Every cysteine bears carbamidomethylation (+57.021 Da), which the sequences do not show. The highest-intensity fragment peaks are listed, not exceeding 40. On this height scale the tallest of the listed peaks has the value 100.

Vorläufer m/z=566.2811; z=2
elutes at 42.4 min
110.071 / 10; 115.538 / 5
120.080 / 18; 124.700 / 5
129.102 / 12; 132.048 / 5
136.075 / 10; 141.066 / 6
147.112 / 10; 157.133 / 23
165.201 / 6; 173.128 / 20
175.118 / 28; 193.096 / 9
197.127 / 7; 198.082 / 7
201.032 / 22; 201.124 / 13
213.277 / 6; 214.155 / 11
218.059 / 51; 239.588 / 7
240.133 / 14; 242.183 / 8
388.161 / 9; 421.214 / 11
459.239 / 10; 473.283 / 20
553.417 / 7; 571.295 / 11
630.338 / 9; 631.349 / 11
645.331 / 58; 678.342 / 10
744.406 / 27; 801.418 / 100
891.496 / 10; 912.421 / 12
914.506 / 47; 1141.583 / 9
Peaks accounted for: y1 = 175.118, b2 = 218.059, b4 = 388.161, y4 = 473.283, y6 = 645.331, y7 = 744.406, y8 = 801.418, y9 = 914.506
Candidate: GCLGVGDNALR
Conf.: 99%
Modified residues: only the fixed ones; Monoisotopic mass: 1130.5502 Da; Explained intensity: 50%; Backbone bonds with an ion: 6 of 10; Protein: F-box/LRR-repeat protein 20 (FBXL20, Q96IG2); Protein positions: 100-110; Observed mass: 1130.548 Da

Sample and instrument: Organism of origin: Homo sapiens. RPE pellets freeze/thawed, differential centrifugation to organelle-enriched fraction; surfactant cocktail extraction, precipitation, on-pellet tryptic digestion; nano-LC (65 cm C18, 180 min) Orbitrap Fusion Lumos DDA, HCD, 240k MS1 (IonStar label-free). Sample details: material: retinal pigment epithelium, organelle-enriched fraction; clinical group: early AMD (Minnesota Grading System stage 2). The protease used was trypsin. Acquisition was done on Orbitrap Fusion Lumos.